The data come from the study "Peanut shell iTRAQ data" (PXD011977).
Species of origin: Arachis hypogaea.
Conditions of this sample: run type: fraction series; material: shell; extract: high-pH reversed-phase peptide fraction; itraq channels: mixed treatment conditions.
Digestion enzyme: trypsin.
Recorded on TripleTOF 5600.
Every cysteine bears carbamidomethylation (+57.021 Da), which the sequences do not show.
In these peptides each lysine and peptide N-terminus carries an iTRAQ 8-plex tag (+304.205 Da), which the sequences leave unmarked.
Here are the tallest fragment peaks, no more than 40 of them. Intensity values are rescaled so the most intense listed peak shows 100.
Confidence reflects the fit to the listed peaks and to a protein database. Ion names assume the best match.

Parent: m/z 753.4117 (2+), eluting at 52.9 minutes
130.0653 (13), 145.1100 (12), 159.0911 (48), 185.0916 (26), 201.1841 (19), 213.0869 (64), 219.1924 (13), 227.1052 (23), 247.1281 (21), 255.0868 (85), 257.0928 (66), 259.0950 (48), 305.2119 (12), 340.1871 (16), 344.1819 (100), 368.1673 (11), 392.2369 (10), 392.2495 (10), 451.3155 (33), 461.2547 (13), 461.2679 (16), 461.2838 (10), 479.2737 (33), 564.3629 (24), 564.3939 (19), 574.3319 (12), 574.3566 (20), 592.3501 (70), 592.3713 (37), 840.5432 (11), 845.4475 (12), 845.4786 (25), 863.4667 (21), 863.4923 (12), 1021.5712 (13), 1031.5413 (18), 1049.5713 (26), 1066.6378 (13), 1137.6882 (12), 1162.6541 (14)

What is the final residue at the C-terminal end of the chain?
L/I, that is, leucine or isoleucine.

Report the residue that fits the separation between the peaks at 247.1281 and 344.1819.
The separation is 97.0538, consistent with proline (P) at residue mass 97.0528.

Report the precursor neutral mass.
First m/z − 1.00728, then × 2: 1504.809 Da.

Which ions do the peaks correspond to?
159.0911: immonium W
247.1281: y2
305.2119: tag ion
344.1819: y3
392.2495: b1
461.2679: b2-H2O
479.2737: b2
564.3629: a3
574.3566: b3-H2O
592.3713: b3
845.4786: b6-H2O
863.4667: b6
1021.5712: a7
1031.5413: b7-H2O
1049.5713: b7
1162.6541: b8

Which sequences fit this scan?
SSLPSSWIPDL, 99%

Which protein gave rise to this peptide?
Uncharacterized protein (Ahy_A01g004164, A0A445EV04), residues 169 to 179; the same sequence is also encoded elsewhere (other genes: 1).